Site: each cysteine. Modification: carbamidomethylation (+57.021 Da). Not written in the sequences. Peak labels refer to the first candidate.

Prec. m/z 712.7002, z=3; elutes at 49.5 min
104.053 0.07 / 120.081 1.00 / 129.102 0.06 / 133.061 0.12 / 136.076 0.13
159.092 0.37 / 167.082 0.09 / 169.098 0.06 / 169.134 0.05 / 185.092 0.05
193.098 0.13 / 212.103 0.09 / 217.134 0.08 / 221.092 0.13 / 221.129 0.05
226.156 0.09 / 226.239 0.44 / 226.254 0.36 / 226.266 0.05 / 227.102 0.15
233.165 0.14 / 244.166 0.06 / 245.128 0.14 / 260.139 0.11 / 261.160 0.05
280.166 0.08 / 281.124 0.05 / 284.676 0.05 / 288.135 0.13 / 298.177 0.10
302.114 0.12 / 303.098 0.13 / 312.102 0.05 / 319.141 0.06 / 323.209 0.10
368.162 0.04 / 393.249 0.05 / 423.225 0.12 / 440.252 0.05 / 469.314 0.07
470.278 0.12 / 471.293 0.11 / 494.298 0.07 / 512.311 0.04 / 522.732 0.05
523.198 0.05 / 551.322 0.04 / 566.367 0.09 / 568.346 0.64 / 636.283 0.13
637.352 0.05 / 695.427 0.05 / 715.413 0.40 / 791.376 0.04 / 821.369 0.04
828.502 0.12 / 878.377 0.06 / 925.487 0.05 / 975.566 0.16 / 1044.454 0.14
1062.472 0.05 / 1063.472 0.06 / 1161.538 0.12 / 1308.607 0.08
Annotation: 471.293 [y4], 568.346 [y5 +P], 284.676 [y5++], 715.413 [y6 +F], 828.502 [y7 +I], 975.566 [y8 +F], 821.369 [b8], 878.377 [b9 +G], 1062.472 [b11 +PS], 1161.538 [b12 +V], 1308.607 [b13 +F], 129.102 [y1-H2O], 551.322 [y5-NH3], 523.198 [b5-NH3], 636.283 [b6-NH3], 1044.454 [b11-H2O], 212.103 [internal GGP], 120.081 [immonium F]
Top candidate: CPAPNLE(-h2o)GGPSVFIFPPNIK
Confidence: 0.30
Lower-ranked matches: CPAPNLEGGPS(-h2o)VFIFPPNIK 0.05
Measured neutral mass: 2135.079 Da

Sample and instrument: Sample source (organism): Homo sapiens. The protein sample was treated with trypsin for digestion. MS2 spectra: HCD, acquired on Orbitrap Exploris 480.